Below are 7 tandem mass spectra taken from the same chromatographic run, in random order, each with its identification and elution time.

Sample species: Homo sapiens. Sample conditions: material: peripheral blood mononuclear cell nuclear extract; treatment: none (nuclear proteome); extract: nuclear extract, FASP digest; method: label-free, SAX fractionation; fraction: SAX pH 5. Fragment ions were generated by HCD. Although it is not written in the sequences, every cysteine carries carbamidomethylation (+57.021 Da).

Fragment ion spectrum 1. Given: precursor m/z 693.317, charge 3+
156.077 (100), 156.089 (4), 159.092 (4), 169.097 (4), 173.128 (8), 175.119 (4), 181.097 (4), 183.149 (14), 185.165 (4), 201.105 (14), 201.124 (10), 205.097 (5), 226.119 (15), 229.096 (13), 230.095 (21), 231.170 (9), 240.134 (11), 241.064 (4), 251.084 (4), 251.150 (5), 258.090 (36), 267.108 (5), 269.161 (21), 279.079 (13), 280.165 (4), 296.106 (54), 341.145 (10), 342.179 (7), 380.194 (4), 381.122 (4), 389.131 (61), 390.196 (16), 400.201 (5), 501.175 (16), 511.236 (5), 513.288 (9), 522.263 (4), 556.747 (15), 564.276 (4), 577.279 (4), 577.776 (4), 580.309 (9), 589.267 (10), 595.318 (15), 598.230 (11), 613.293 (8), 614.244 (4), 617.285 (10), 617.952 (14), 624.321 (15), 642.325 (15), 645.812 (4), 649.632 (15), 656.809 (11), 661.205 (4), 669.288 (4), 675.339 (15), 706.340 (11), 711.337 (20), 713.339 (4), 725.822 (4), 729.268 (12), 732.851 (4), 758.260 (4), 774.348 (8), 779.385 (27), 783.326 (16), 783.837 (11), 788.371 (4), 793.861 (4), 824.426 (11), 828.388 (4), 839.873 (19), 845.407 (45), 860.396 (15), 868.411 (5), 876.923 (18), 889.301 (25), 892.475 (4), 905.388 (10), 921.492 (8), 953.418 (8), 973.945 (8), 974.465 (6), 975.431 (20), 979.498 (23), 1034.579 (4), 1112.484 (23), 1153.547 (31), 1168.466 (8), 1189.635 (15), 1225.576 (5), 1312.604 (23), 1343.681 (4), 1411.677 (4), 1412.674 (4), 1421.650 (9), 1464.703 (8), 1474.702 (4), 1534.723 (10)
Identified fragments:
- y1, 156.08
- y2, 269.16
- y3, 400.20
- y4, 513.29
- y5, 642.33
- y6, 779.39
- y6++, 390.20
- y7, 892.48
- y8, 979.50
- y10, 1189.64
- y10++, 595.32
- y11++, 675.34
- y12, 1464.70
- y12++, 732.85
- y14++, 845.41
- y15+++, 617.29
- y16++, 973.95
- y16+++, 649.63
- b3, 389.13
- b5, 614.24
- b6, 729.27
- b7, 889.30
- b13++, 783.33
- b14++, 839.87
- b15++, 905.39
- y2-H2O, 251.15
- y5-H2O, 624.32
- y13-NH3++, 788.37
- b10-H2O, 1168.47
- b16-NH3++, 953.42
- a2, 201.11
- int IS-CO, 173.13
- int IS, 201.12
- int PQ, 226.12
- int PC-CO, 230.10
- int PC, 258.09
- int HE, 267.11
- int PQD, 341.15
- int LHE, 380.19
- int CPQD, 501.18
- int HELM, 511.24
- int PCPQD, 598.23
- int PCPQDC, 758.26
Suggested sequence: MPCPQDCPISLHELMIH
Confidence: 99%
Retention time: 175.3 min

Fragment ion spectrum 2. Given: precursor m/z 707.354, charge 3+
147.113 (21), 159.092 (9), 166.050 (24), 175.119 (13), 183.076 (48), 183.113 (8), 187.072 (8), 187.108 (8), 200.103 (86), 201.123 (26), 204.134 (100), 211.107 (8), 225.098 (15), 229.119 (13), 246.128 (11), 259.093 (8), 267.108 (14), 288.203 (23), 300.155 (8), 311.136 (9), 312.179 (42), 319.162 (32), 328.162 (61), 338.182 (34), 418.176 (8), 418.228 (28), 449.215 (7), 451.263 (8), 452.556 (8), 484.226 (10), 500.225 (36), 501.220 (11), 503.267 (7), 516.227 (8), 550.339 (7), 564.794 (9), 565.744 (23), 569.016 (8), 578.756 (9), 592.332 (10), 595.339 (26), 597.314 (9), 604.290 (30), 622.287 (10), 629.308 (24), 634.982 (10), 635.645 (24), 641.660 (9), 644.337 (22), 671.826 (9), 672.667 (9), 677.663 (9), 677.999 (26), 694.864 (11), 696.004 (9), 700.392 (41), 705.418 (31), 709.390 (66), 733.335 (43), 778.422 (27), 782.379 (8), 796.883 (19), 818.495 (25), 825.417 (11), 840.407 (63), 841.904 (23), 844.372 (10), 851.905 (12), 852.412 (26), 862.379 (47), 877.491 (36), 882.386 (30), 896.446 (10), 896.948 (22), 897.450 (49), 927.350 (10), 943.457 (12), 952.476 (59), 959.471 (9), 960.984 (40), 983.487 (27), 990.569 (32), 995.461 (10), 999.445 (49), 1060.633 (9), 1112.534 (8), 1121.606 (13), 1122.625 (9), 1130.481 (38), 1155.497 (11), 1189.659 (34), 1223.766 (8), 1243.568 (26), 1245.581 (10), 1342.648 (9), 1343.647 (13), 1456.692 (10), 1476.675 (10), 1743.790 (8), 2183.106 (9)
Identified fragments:
- y1, 147.11
- y2, 204.13
- y3, 319.16
- y4, 418.23
- y6, 604.29
- y7, 733.34
- y8, 862.38
- y9, 999.45
- y9++, 500.23
- y10, 1130.48
- y10++, 565.74
- y11, 1243.57
- y11++, 622.29
- y12, 1342.65
- y12++, 671.83
- y14++, 796.88
- y15++, 840.41
- y16++, 896.95
- y17++, 960.98
- b2, 200.10
- b3, 328.16
- b7, 778.42
- b8, 877.49
- b9, 990.57
- b10, 1121.61
- b15++, 851.91
- y2-NH3, 187.11
- y8-H2O, 844.37
- y17-NH3++, 952.48
- b2-NH3, 183.08
- b3-NH3, 311.14
- int IS-H2O, 183.11
- int EG, 187.07
- int IS, 201.12
- int EV-H2O, 211.11
- int SH, 225.10
- int EV, 229.12
- int EE, 259.09
- int HE, 267.11
- int ISH, 338.18
- int ISHL, 451.26
- y12 isotope, 1343.65
Suggested sequence: AQQISHLVIMHEEGEVDGK
Confidence: 99%
Retention time: 82.3 min

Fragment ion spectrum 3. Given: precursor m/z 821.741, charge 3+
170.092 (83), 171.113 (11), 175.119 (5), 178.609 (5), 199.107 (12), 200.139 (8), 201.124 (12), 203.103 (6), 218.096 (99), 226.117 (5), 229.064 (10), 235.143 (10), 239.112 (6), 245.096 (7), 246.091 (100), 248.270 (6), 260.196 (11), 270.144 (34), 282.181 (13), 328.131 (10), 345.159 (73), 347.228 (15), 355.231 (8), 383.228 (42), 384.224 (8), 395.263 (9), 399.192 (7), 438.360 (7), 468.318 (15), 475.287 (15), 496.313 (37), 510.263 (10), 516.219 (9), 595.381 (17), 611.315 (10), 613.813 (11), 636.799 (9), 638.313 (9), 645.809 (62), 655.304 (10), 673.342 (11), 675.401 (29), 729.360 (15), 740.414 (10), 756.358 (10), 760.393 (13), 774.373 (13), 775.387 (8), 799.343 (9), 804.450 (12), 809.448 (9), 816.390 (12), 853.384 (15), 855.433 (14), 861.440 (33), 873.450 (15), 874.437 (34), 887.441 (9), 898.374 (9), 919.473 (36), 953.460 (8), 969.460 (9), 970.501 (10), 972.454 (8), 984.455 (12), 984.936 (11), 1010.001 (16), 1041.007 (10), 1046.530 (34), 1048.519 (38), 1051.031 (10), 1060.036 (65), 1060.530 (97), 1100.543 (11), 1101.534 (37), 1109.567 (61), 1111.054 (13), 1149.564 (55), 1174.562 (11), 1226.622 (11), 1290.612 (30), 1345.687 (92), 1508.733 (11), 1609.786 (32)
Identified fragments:
- y2, 260.20
- y3, 347.23
- y4, 475.29
- y6, 675.40
- y7, 804.45
- y8, 919.47
- y9, 1048.52
- y10, 1149.56
- y12, 1345.69
- y12++, 673.34
- y13, 1508.73
- y14, 1609.79
- y19++, 1060.04
- y20++, 1109.57
- b2, 246.09
- b3, 345.16
- y19-H2O++, 1051.03
- b2-NH3, 229.06
- b3-NH3, 328.13
- a2, 218.10
- int VT, 201.12
- int HT, 239.11
- y19++ isotope, 1060.53
Suggested sequence: NMVTGTIHTYPVTEDESLQSLK
Confidence: 99%
Retention time: 143.3 min

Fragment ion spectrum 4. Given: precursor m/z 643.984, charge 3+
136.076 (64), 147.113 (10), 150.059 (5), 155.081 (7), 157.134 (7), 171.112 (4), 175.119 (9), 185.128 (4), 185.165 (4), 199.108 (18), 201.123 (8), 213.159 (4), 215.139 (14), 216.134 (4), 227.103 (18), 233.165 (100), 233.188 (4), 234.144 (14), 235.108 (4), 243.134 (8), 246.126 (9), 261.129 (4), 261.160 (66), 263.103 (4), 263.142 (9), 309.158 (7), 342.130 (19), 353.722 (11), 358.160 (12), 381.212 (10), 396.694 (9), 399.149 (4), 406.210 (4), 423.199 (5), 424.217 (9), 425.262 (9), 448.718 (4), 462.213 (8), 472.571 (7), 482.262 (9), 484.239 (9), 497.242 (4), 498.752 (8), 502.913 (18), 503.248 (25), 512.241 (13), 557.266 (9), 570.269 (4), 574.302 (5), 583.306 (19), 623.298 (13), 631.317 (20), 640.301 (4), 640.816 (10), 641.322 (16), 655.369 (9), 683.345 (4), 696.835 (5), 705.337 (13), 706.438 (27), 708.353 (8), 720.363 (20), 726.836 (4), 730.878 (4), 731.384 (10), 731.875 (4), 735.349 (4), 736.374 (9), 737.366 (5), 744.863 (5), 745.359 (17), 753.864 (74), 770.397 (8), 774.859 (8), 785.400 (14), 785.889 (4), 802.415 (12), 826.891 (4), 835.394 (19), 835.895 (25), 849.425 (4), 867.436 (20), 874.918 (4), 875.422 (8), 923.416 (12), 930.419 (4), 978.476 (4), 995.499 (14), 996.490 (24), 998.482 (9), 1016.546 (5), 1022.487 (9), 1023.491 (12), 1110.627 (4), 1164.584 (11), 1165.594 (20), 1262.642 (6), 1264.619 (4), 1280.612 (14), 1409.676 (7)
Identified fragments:
- y1, 147.11
- y2, 234.14
- y3, 381.21
- y4, 482.26
- y5, 583.31
- y6, 720.36
- y7, 867.44
- y8, 995.50
- y10, 1165.59
- y11, 1280.61
- y11++, 640.82
- y12, 1409.68
- y12++, 705.34
- y13++, 753.86
- y13+++, 502.91
- y14++, 835.39
- y14+++, 557.27
- b2, 261.16
- b3, 424.22
- y2-H2O, 216.13
- y7-H2O, 849.43
- y8-NH3, 978.48
- y10-H2O++, 574.30
- y12-NH3++, 696.84
- y13-H2O++, 744.86
- y13-NH3++, 745.36
- y14-NH3++, 826.89
- b3-H2O, 406.21
- a2, 233.17
- int GL, 171.11
- int PE-CO, 199.11
- int PE, 227.10
- int FS, 235.11
- int PED, 342.13
- int PEDG, 399.15
- int LYPE, 503.25
- immonium Y, 136.08
- y14++ isotope, 835.90
Suggested sequence: FLYPEDGLQFHTTFSK
Confidence: 99%
Retention time: 168.7 min

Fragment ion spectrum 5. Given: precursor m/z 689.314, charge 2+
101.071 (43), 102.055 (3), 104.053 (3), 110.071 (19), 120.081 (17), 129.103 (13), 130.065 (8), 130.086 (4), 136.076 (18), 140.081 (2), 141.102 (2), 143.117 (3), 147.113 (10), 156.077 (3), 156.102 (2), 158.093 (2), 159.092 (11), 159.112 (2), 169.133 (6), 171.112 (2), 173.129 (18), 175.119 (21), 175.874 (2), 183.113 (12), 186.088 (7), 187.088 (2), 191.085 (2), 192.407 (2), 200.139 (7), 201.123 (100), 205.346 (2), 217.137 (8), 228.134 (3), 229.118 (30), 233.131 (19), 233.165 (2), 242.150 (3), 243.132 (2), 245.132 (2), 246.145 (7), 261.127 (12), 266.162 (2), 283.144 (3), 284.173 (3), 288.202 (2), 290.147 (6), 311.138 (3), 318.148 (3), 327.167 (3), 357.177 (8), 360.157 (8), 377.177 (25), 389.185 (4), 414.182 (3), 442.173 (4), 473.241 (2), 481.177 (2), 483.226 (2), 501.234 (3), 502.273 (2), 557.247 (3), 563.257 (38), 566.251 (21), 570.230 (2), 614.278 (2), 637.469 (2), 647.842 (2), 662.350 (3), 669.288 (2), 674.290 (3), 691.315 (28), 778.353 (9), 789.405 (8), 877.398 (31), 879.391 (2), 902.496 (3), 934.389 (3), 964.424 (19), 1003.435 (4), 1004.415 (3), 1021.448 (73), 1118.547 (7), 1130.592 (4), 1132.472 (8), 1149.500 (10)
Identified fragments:
- y1, 175.12
- y2, 290.15
- y3, 377.18
- y4, 563.26
- y5, 691.32
- y6, 877.40
- y7, 964.42
- y8, 1021.45
- y9, 1149.50
- b2, 229.12
- b3, 357.18
- b5, 501.23
- y1-NH3, 158.09
- y5-NH3, 674.29
- y8-H2O, 1003.44
- y8-NH3, 1004.42
- y9-NH3, 1132.47
- y9-H2O++, 566.25
- a2, 201.12
- int QG, 186.09
- int LQ, 242.15
- immonium Q, 101.07
- immonium W, 159.09
Suggested sequence: DLQGSWQWSDR
Confidence: 99%
Retention time: 115.5 min

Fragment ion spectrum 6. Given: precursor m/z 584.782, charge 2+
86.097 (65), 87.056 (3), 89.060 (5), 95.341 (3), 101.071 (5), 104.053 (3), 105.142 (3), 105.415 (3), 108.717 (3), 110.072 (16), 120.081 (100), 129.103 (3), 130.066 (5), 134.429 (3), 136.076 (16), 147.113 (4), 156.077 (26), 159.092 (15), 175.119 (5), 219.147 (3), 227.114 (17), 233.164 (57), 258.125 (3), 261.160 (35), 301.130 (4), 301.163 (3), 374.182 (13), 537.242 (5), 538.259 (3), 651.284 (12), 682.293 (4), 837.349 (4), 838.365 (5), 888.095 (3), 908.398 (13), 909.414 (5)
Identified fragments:
- y1, 156.08
- y2, 227.11
- y3, 374.18
- y4, 537.24
- y5, 651.28
- y7, 908.40
- b2, 261.16
- a2, 233.16
- int AW, 258.13
- int WN, 301.13
- immonium L/I, 86.10
- immonium N, 87.06
- immonium H, 110.07
- immonium F, 120.08
- immonium Y, 136.08
- immonium W, 159.09
Suggested sequence: FLAWNYFAH
Confidence: 99%
Retention time: 194.4 min

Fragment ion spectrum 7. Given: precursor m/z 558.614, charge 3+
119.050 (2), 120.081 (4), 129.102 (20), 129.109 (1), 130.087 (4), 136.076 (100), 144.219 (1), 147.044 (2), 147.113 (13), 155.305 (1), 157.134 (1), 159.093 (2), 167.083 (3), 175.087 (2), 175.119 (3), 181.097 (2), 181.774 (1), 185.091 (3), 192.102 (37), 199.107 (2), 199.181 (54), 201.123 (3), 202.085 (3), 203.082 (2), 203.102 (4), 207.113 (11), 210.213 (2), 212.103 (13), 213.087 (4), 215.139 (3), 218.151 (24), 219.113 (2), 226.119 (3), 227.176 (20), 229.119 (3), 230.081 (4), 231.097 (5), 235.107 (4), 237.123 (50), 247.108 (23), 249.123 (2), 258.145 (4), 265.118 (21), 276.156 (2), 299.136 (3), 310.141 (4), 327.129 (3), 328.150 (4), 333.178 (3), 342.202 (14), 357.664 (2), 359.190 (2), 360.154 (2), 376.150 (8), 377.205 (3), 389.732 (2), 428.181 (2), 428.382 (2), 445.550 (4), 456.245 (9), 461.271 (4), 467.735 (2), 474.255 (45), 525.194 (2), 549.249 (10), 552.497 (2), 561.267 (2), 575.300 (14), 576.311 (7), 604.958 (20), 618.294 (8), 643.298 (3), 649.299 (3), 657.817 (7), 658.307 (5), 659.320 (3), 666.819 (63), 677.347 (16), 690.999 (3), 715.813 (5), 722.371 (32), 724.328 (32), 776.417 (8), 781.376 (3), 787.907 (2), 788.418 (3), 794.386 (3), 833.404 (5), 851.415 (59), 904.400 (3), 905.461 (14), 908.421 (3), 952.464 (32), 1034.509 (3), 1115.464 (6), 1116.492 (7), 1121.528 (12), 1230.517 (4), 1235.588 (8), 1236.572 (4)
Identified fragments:
- y1, 147.11
- y2, 218.15
- y3, 333.18
- y4, 461.27
- y6, 677.35
- y7, 776.42
- y8, 905.46
- y9, 1034.51
- y10, 1121.53
- y10++, 561.27
- y11, 1235.59
- y11++, 618.29
- y12++, 666.82
- y13++, 724.33
- b2, 227.18
- b3, 342.20
- y1-H2O, 129.10
- y1-NH3, 130.09
- y2-NH3, 201.12
- y12-H2O++, 657.82
- y12-NH3++, 658.31
- y13-NH3++, 715.81
- a2, 199.18
- int PNS, 299.14
- int DPN, 327.13
- int PNSE, 428.18
Suggested sequence: LLDPNSEEVSEKDAK
Confidence: 99%
Probably mixed in: YTEFTPTEK, 2+, precursor 558.27. Ions: b2 265.12, y2 276.16, y3 377.21, y4 474.26, y5 575.30, y6 722.37, y7 851.42, y8 952.46
Retention time: 38.0 min